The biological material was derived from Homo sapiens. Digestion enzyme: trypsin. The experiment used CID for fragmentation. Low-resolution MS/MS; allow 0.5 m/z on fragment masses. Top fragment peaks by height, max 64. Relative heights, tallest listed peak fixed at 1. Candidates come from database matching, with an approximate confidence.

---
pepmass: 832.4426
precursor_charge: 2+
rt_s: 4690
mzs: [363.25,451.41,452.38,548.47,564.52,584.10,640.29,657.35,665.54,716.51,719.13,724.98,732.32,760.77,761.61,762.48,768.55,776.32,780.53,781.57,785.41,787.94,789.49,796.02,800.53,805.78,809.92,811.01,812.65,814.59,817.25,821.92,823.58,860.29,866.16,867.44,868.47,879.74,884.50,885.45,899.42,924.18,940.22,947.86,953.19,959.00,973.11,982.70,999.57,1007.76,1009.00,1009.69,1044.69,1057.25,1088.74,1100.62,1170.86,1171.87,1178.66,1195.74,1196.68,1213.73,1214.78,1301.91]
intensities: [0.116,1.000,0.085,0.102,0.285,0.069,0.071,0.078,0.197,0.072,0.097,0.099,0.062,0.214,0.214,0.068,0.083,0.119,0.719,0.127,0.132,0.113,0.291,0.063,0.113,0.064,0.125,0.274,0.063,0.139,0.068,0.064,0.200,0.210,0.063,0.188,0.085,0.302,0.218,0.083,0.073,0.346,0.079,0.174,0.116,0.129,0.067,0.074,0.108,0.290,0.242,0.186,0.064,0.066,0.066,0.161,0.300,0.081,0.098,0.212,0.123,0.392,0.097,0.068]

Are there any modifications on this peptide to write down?
Yes. To be listed: a TMTpro tag on K11.

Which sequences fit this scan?
TNFMYQVDTLK(tmtpro)
P(correct): 99%
Competing matches: none found

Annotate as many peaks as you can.
y(1) at 451.41, y(4) at 780.53, b(10) at 1213.73, y(5) at 879.74, y(7) at 1170.86, y(6) at 1007.76, y(2) at 564.52, b(7) at 884.50, b(10)-H2O at 1195.74, prec-H2O++ at 823.58, y(3) at 665.54, b(7)-NH3 at 867.44, b(9) at 1100.62, b(6) at 785.41, y(4) 13C at 781.57, b(3) at 363.25, b(8) at 999.57, y(9)++ at 724.98, b(10) 13C at 1214.78, b(7)-NH3 13C at 868.47, y(1) 13C at 452.38, b(7) 13C at 885.45, y(7) 13C at 1171.87, b(5) at 657.35, b(5)-NH3 at 640.29, y(8) at 1301.91

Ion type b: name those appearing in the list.
b3, b5, b6, b7, b8, b9 and b10.

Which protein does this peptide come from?
Leucine-rich repeat flightless-interacting protein 1 (LRRFIP1, Q32MZ4), residues 186 to 196.

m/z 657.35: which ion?
The identity of the m/z 657.35 peak is b(5): the first 5 residues (TNFMY), charge 1+.

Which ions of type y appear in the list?
y1, y2, y3, y4, y5, y6, y7, y8 and y9.